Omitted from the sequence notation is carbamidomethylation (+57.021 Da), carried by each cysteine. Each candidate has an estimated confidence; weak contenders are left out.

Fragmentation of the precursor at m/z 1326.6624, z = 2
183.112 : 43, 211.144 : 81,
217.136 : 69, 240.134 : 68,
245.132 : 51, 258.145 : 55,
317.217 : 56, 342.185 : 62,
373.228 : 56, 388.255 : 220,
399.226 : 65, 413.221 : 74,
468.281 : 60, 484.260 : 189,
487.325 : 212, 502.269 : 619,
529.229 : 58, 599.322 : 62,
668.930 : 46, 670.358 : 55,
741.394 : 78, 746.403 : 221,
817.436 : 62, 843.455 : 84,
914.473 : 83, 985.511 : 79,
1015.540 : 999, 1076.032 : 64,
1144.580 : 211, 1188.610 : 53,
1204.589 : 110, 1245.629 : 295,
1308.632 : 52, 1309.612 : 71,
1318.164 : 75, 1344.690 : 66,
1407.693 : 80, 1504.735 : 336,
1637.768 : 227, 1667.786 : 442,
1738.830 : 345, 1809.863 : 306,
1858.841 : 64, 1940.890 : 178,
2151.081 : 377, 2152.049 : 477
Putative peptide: MIKEPIMAAYCVTEPTAGSDVAGIK
Confidence: very strong, 99%
Modifications: only the fixed ones
Elemental formula: C115H190N28O37S3
Calculated monoisotopic mass: 2651.3009 Da
Protein: Medium-chain specific acyl-CoA dehydrogenase, mitochondrial (NEMVEDRAFT_v1g125111, A7SNP7)
Organism: Nematostella vectensis
Observed mass: 2651.310 Da
Residues whose order the peaks leave open: M1-I2, P15-T16, G18-D20, G23-K25
Interpreted peaks:
1015.540	y11
502.269	b4
1667.786	y16
2151.081	y21
1738.830	y17
1504.735	y15
1809.863	y18
1245.629	y13
1637.768	b14
746.403	y8
388.255	y4
487.325	y5
1144.580	y12
484.260	b4-18
1940.890	y19
1204.589	y23^2
843.455	b7
914.473	b8
211.144	int(PI)
1407.693	b12
985.511	b9
1318.164	precursor-17^2
413.221	int(PIMA)
217.136	a2
240.134	int(KE-18)
1344.690	y14
1076.032	y21^2
342.185	int(PIM)
817.436	y9
599.322	b5
468.281	int(IKEP)
373.228	b3
317.217	y3
258.145	int(KE)
1308.632	b11
245.132	b2

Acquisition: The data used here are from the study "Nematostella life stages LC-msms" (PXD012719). organism=Nematostella vectensis. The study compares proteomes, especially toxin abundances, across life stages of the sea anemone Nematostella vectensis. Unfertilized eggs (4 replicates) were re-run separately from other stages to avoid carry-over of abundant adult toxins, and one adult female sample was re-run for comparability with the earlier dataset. Proteolysis was carried out with trypsin. These are HCD spectra acquired on Q Exactive.